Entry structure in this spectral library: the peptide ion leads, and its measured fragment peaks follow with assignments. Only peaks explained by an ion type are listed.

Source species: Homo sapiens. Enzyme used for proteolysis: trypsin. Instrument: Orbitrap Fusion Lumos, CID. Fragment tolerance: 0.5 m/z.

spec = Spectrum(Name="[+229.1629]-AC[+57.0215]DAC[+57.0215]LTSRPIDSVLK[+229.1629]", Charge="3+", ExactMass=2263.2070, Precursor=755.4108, msms=[(1001.72, 23, "y7 iso1"), (1000.70, 29, "y7"), (921.58, 5, "b6 iso1"), (920.51, 9, "b6"), (844.97, 21, "y13^2"), (807.35, 7, "b5"), (795.37, 52, "b12^2"), (790.58, 9, "y5"), (738.14, 10, "b11^2"), (676.52, 50, "y4 iso1"), (675.56, 100, "y4"), (647.37, 7, "b4"), (633.09, 40, "b9^2"), (577.30, 21, "b3 iso1"), (576.33, 61, "b3"), (489.39, 14, "y2"), (461.32, 5, "b2"), (376.34, 18, "y1")])
Probability correct: 99%

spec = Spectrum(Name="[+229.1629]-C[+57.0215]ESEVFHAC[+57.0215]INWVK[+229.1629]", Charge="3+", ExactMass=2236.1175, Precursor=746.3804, msms=[(1189.63, 5, "b8"), (1120.64, 6, "y7 iso1"), (1119.65, 47, "y7"), (1118.55, 15, "b7"), (1049.59, 8, "y6 iso1"), (1048.64, 55, "y6"), (1031.62, 7, "y6-17"), (982.49, 7, "b6 iso1"), (981.52, 70, "b6"), (931.60, 34, "b13^2"), (889.61, 5, "y5 iso1"), (888.64, 31, "y5"), (882.01, 58, "b12^2"), (860.06, 10, "y12^2"), (834.48, 32, "b5"), (788.90, 61, "b11^2"), (776.49, 9, "y4 iso1"), (775.48, 85, "y4"), (758.47, 5, "y4-17"), (735.37, 18, "b4"), (731.90, 38, "b10^2"), (702.59, 6, "y9^2"), (675.41, 100, "b9^2"), (662.32, 6, "y3 iso1"), (661.44, 65, "y3"), (628.95, 30, "y8^2"), (595.37, 70, "b8^2"), (586.33, 5, "b8-18^2"), (559.87, 67, "b7^2"), (519.27, 6, "b2"), (475.34, 54, "y2"), (376.29, 42, "y1")])
Probability correct: 99%